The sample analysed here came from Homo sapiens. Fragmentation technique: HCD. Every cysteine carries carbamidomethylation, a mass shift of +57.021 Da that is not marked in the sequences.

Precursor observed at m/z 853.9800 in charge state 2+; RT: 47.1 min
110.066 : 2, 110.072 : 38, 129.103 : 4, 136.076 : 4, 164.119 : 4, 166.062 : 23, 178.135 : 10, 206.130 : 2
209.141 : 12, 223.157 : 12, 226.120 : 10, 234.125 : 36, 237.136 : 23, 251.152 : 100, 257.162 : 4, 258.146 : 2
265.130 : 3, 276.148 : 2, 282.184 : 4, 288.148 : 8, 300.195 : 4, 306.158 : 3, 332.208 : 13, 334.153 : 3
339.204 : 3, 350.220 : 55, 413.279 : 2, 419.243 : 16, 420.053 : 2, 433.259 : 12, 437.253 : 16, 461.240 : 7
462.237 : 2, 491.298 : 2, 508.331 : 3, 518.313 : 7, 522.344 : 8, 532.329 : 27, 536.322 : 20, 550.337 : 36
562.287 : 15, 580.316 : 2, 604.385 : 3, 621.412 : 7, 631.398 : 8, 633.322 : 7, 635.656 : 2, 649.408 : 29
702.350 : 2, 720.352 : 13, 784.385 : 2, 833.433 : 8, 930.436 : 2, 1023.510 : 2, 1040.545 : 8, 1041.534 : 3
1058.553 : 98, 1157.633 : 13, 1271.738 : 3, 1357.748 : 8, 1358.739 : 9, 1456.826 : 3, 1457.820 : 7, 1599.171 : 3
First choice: IHVSLVPQLSATGEQK
Posterior probability: 99%
Modified residues: none | Chemical formula: C75H127N21O24 | Calculated monoisotopic mass: 1705.9363 Da | Precursor error: +5.4 ppm | Residues the ladder does not order: I1-H2, P7-Q8, G13-K16
Peak assignments:
110.066 : 2 "?", 110.072 : 38 "Imm-H", 129.103 : 4 "y1-H2O", 136.076 : 4 "?", 164.119 : 4 "?", 166.062 : 23 "?", 178.135 : 10 "?", 206.130 : 2 "?"
209.141 : 12 "int(HV-CO)", 223.157 : 12 "a2", 226.120 : 10 "int(PQ)", 234.125 : 36 "?", 237.136 : 23 "int(HV)", 251.152 : 100 "b2", 257.162 : 4 "y2-H2O", 258.146 : 2 "y2-NH3"
265.130 : 3 "?", 276.148 : 2 "?", 282.184 : 4 "int(VSL-H2O)", 288.148 : 8 "?", 300.195 : 4 "int(VSL)", 306.158 : 3 "?", 332.208 : 13 "b3-H2O", 334.153 : 3 "?"
339.204 : 3 "int(PQL)", 350.220 : 55 "b3", 413.279 : 2 "?", 419.243 : 16 "b4-H2O", 420.053 : 2 "?", 433.259 : 12 "?", 437.253 : 16 "b4", 461.240 : 7 "y4"
462.237 : 2 "?", 491.298 : 2 "?", 508.331 : 3 "?", 518.313 : 7 "?", 522.344 : 8 "a5", 532.329 : 27 "b5-H2O", 536.322 : 20 "?", 550.337 : 36 "b5"
562.287 : 15 "y5", 580.316 : 2 "?", 604.385 : 3 "?", 621.412 : 7 "a6", 631.398 : 8 "b6-H2O", 633.322 : 7 "y6", 635.656 : 2 "?", 649.408 : 29 "b6"
702.350 : 2 "y7-H2O", 720.352 : 13 "y7", 784.385 : 2 "?", 833.433 : 8 "y8", 930.436 : 2 "?", 1023.510 : 2 "?", 1040.545 : 8 "y10-H2O", 1041.534 : 3 "y10-NH3"
1058.553 : 98 "y10", 1157.633 : 13 "y11", 1271.738 : 3 "?", 1357.748 : 8 "y13", 1358.739 : 9 "?", 1456.826 : 3 "y14", 1457.820 : 7 "?", 1599.171 : 3 "?"